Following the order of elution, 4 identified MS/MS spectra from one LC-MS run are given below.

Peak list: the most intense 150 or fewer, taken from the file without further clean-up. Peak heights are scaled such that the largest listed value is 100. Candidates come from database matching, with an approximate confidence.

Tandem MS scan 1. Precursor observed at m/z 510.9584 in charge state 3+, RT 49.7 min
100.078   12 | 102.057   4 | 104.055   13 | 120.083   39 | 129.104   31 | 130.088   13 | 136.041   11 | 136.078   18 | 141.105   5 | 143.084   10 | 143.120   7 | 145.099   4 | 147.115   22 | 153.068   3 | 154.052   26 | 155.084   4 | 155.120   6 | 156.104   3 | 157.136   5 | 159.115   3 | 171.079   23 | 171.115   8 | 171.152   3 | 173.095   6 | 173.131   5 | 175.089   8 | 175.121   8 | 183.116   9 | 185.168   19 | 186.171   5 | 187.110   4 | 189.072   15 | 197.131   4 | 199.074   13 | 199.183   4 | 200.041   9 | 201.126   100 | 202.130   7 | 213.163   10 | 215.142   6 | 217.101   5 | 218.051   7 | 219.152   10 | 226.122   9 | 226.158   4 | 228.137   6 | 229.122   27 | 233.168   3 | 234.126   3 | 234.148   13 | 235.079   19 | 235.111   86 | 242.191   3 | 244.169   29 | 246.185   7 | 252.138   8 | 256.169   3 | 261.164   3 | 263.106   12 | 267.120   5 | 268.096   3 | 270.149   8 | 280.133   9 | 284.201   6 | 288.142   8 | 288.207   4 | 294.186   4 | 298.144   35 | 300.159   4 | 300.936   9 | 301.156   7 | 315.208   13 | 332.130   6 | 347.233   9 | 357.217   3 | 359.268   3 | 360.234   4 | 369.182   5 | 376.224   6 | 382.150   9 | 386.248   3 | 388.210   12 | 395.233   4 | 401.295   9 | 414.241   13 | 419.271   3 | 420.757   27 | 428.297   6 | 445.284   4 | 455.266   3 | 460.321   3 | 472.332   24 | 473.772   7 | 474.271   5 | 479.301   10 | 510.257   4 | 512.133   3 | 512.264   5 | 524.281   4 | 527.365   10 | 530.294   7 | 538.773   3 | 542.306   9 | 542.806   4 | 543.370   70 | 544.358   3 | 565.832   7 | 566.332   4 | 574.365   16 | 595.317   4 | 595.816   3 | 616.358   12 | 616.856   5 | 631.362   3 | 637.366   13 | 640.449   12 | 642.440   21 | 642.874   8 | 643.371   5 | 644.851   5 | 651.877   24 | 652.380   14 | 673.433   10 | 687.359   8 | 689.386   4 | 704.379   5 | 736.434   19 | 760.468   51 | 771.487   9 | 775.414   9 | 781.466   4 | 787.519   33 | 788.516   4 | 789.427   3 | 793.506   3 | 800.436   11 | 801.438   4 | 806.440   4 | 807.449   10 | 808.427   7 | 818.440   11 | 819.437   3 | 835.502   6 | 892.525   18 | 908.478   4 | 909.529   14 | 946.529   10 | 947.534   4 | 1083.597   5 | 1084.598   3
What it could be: {"DLATALKENSELVK": "confident, 99%"}
Modifications: none | Mass error: +15.2 ppm | Residues whose order the peaks leave open: D1-L2, A5-L6, E8-E11
Matched peaks: 102.06 -> E immonium; 129.10 -> y1-H2O; 130.09 -> y1-NH3; 147.12 -> y1; 201.13 -> a2; 202.13 -> a2 M+1; 229.12 -> b2; 246.19 -> y2; 300.16 -> b3; 357.22 -> b7^2+; 359.27 -> y3; 473.77 -> y8^2+; 474.27 -> y8^2+ M+1; 565.83 -> y10^2+; 566.33 -> y10^2+ M+1; 616.36 -> y11^2+; 616.86 -> y11^2+ M+1; 642.87 -> y12-H2O^2+; 643.37 -> y12-H2O^2+ M+1; 651.88 -> y12^2+; 652.38 -> y12^2+ M+1; 818.44 -> y7; 819.44 -> y7 M+1; 946.53 -> y8; 947.53 -> y8 M+1
Likely co-fragmented peptide: DFSVNIISK [z=2] - 234.15 -> y2; 263.11 -> b2; 347.23 -> y3; 460.32 -> y4; 574.37 -> y5; 673.43 -> y6; 760.47 -> y7; 789.43 -> b7

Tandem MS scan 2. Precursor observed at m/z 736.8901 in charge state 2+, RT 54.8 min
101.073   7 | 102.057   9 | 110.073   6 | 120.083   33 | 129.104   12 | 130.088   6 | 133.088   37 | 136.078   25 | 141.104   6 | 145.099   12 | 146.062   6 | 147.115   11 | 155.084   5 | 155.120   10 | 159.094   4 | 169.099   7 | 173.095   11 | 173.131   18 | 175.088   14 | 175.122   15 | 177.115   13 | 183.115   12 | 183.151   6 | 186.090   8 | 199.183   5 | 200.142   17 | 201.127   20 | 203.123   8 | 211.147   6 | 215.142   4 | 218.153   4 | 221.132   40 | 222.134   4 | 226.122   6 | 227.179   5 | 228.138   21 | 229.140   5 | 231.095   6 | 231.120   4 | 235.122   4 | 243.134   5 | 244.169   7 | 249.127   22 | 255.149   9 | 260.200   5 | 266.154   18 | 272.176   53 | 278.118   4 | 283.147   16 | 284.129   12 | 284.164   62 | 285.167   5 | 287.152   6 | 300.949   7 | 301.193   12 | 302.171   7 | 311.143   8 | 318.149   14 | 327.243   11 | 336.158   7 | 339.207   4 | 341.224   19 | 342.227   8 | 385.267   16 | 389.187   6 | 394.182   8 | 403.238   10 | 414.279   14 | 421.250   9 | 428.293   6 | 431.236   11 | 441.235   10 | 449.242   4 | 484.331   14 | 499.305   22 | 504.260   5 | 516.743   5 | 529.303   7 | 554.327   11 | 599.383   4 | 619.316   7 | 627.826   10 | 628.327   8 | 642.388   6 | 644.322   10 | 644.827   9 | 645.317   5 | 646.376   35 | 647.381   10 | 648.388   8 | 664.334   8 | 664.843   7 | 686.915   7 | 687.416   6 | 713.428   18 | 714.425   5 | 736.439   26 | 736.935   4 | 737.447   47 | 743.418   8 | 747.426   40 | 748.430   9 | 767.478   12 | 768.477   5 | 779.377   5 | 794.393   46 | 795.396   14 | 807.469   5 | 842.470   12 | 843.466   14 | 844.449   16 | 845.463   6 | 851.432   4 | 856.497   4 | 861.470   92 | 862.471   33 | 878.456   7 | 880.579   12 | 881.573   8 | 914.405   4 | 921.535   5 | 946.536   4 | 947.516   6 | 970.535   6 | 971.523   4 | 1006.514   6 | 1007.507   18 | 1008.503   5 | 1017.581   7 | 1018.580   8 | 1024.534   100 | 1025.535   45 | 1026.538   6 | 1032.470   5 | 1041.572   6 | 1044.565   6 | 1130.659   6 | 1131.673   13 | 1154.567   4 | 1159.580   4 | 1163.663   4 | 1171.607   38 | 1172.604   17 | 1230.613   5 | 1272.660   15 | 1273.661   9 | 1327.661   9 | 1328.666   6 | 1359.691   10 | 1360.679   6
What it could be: {"LSTFYNTFNLPR": "confident, 99%"}
Modifications: none | Mass error: +13.4 ppm | Residues whose order the peaks leave open: N9-L10
Matched peaks: 120.08 -> F immonium; 136.08 -> Y immonium; 173.13 -> a2; 175.12 -> y1; 183.12 -> b2-H2O; 183.15 -> internal LP-CO; 200.14 -> internal NL-CO; 201.13 -> b2; 211.15 -> internal LP; 221.13 -> internal TF-CO; 222.13 -> internal TF-CO M+1; 228.14 -> internal NL; 229.14 -> internal NL M+1; 249.13 -> internal TF; 255.15 -> y2-NH3; 272.18 -> y2; 278.12 -> internal YN; 283.15 -> internal FY-CO; 284.16 -> b3-H2O; 285.17 -> b3-H2O M+1; 311.14 -> internal FY; 318.15 -> internal STF-H2O; 336.16 -> internal STF; 421.25 -> a4; 431.24 -> y7^2+; 449.24 -> b4; 499.31 -> y4; 504.26 -> y8-NH3^2+; 627.83 -> y10-H2O^2+; 628.33 -> y10-H2O^2+ M+1; 646.38 -> y5; 647.38 -> y5 M+1; 648.39 -> y5 M+2; 747.43 -> y6; 748.43 -> y6 M+1; 843.47 -> y7-H2O; 844.45 -> y7-NH3; 861.47 -> y7; 862.47 -> y7 M+1; 1007.51 -> y8-NH3; 1008.50 -> y8-NH3 M+1; 1024.53 -> y8; 1025.54 -> y8 M+1; 1026.54 -> y8 M+2; 1171.61 -> y9; 1172.60 -> y9 M+1; 1272.66 -> y10; 1273.66 -> y10 M+1; 1359.69 -> y11

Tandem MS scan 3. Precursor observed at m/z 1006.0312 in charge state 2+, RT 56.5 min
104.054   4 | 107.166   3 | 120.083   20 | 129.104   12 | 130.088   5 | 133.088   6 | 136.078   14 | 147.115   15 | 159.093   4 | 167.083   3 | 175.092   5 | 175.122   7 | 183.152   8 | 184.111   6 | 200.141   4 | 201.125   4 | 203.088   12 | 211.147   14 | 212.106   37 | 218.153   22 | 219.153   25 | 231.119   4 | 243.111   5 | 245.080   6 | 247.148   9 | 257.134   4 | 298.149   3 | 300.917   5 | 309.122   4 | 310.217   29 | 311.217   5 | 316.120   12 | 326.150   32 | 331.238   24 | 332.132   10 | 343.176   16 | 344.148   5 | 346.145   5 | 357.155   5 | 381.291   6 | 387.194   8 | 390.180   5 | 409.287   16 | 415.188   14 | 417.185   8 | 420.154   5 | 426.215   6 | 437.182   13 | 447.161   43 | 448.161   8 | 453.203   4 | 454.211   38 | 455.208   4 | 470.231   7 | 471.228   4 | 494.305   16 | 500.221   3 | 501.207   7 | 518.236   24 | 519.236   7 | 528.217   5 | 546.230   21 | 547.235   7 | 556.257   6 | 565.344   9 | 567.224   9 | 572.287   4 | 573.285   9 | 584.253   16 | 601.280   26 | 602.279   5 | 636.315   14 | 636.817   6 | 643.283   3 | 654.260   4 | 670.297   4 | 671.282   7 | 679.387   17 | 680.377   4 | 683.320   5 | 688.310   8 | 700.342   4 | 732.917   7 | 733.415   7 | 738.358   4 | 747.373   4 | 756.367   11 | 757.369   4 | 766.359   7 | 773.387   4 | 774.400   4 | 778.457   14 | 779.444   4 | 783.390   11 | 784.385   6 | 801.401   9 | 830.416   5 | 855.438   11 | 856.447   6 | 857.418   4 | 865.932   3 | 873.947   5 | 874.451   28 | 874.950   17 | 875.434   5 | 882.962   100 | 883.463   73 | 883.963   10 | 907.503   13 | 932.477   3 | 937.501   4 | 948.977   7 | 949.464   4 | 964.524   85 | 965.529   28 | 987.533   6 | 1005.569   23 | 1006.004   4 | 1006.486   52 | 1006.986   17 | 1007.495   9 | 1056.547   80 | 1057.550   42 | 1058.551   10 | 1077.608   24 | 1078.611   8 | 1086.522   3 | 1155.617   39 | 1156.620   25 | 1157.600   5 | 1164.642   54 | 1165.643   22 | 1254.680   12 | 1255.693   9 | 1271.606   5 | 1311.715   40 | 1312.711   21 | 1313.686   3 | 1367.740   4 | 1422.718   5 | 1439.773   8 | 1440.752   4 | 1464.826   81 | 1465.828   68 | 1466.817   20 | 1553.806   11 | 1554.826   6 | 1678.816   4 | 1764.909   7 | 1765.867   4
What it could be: {"FVPNNQFSIGEVNAYLAK": "confident, 99%"}
Modifications: none | Mass error: +13.3 ppm | Residues whose order the peaks leave open: F1-V2, P3-N4
Matched peaks: 120.08 -> F immonium; 129.10 -> y1-H2O; 130.09 -> y1-NH3; 136.08 -> Y immonium; 147.12 -> y1; 200.14 -> y2-H2O; 201.13 -> y2-NH3; 218.15 -> y2; 219.15 -> a2; 247.15 -> b2; 326.15 -> internal PNN; 331.24 -> y3; 357.16 -> internal NNQ; 387.19 -> internal SIGE; 390.18 -> internal NQF; 454.21 -> internal PNNQ; 494.31 -> y4; 565.34 -> y5; 572.29 -> b5; 601.28 -> internal PNNQF; 602.28 -> internal PNNQF M+1; 679.39 -> y6; 683.32 -> b6-NH3; 688.31 -> internal PNNQFS; 778.46 -> y7; 874.45 -> y16-NH3^2+; 874.95 -> y16-NH3^2+ M+1; 882.96 -> y16^2+; 883.46 -> y16^2+ M+1; 883.96 -> y16^2+ M+2; 907.50 -> y8; 964.52 -> y9; 965.53 -> y9 M+1; 1077.61 -> y10; 1078.61 -> y10 M+1; 1164.64 -> y11; 1165.64 -> y11 M+1; 1311.72 -> y12; 1312.71 -> y12 M+1; 1439.77 -> y13; 1553.81 -> y14; 1764.91 -> y16
Likely co-fragmented peptide: MAEDVPLVVPEVNEEALR [z=2] - 175.12 -> y1; 203.09 -> b2; 332.13 -> b3; 447.16 -> b4; 546.23 -> b5; 643.28 -> b6; 756.37 -> b7; 855.44 -> b8; 1056.55 -> y9; 1155.62 -> y10; 1254.68 -> y11; 1464.83 -> y13

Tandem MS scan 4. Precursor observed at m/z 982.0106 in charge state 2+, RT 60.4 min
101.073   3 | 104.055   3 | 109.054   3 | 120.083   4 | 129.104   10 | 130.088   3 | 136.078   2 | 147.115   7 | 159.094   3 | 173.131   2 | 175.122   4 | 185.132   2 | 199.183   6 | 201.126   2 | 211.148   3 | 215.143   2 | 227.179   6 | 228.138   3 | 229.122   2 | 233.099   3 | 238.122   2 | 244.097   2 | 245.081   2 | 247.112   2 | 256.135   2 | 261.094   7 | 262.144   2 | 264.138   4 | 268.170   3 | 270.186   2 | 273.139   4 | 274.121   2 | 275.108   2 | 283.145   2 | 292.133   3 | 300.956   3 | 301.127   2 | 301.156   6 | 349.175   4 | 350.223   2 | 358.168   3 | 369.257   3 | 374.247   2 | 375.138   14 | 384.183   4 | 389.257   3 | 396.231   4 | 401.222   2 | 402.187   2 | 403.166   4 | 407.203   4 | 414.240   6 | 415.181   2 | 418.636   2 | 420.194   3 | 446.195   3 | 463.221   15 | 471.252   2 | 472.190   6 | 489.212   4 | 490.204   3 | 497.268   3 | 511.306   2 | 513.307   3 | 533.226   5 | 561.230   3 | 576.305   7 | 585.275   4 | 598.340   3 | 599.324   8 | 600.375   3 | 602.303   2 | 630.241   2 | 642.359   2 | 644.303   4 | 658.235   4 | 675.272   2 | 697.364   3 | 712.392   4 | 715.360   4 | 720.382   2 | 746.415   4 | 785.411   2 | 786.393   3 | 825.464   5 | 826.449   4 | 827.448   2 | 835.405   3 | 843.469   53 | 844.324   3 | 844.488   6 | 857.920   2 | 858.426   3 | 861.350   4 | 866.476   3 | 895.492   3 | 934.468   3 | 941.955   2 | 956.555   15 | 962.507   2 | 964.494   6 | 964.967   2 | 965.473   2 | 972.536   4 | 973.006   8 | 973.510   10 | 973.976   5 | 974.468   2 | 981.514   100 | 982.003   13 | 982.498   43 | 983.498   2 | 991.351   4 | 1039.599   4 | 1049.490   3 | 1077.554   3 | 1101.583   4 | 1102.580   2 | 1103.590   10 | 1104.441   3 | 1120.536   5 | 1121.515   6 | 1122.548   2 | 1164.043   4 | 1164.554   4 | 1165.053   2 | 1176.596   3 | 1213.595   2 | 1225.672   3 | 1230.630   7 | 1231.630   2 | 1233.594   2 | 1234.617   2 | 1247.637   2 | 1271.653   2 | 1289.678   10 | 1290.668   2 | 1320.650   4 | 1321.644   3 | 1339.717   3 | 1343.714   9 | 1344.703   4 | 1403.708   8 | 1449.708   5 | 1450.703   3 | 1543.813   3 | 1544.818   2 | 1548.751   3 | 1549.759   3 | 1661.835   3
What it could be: {"QYQSILEEFLNSHNIK": "confident, 99%"}
Modifications: none | Mass error: +11.2 ppm | Residues whose order the peaks leave open: Q1-Y2, S4-I5, L10-N11, N14-I15
Matched peaks: 101.07 -> a1; 120.08 -> F immonium; 129.10 -> y1-H2O; 130.09 -> y1-NH3; 136.08 -> Y immonium; 147.12 -> y1; 264.14 -> a2; 274.12 -> b2-H2O; 275.11 -> b2-NH3; 292.13 -> b2; 374.25 -> y3; 402.19 -> b3-H2O; 403.17 -> b3-NH3; 420.19 -> b3; 489.21 -> b4-H2O; 490.20 -> b4-NH3; 511.31 -> y4; 598.34 -> y5; 602.30 -> b5-H2O; 786.39 -> b13-H2O^2+; 825.46 -> y7; 972.54 -> y8; 973.01 -> p-H2O^2+; 973.51 -> p-H2O^2+ M+1; 1101.58 -> y9; 1102.58 -> y9 M+1; 1213.60 -> y10-NH3; 1230.63 -> y10; 1231.63 -> y10 M+1; 1234.62 -> b10-NH3; 1343.71 -> y11
Likely co-fragmented peptide: MENWNWM[Oxidation]LPGLINSDK [z=2] - 261.09 -> b2; 262.14 -> y2; 349.18 -> y3; 375.14 -> b3; 463.22 -> y4; 576.31 -> y5; 746.42 -> y7; 843.47 -> y8; 861.35 -> b6; 956.56 -> y9; 1103.59 -> y10; 1289.68 -> y11

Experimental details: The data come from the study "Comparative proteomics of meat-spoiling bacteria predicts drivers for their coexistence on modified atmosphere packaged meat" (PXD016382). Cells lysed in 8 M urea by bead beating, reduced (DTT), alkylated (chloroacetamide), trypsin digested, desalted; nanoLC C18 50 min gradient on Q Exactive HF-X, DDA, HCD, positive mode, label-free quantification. Conditions of this sample: material: bacterial cells; medium: meat simulation medium; time: exponential growth phase. The protease used was trypsin. Instrument and fragmentation method: Q Exactive HF-X, HCD.